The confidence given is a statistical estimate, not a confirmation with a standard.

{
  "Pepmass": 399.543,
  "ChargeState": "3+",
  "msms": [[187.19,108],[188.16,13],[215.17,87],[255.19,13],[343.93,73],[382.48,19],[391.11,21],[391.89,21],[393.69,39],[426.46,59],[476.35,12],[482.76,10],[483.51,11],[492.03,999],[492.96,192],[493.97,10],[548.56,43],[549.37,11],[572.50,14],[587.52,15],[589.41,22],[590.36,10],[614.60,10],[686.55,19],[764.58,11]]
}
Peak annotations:
426.46: y7++
492.03: y8++
548.56: y9++
215.17: b2+
187.19: a2+
393.69: precursor-H2O+++
Suggested sequence: TLMSFAVHYK (90%)
PTMs: none
Molecular formula: C56H85N13O14S
Calculated mass: 1195.6060 Da
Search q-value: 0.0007
Order taken from the database: S4-K10

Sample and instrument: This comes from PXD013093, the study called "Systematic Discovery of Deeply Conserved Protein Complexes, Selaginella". The sample under study is from Selaginella moellendorffii. Sample details: run type: fraction series; material: green tissue; extract: native protein extract, size exclusion chromatography; fraction: SEC fraction 26. For digestion, trypsin was used. MS/MS acquired on Orbitrap Fusion Lumos. Low-resolution MS/MS; allow 0.5 m/z on fragment masses.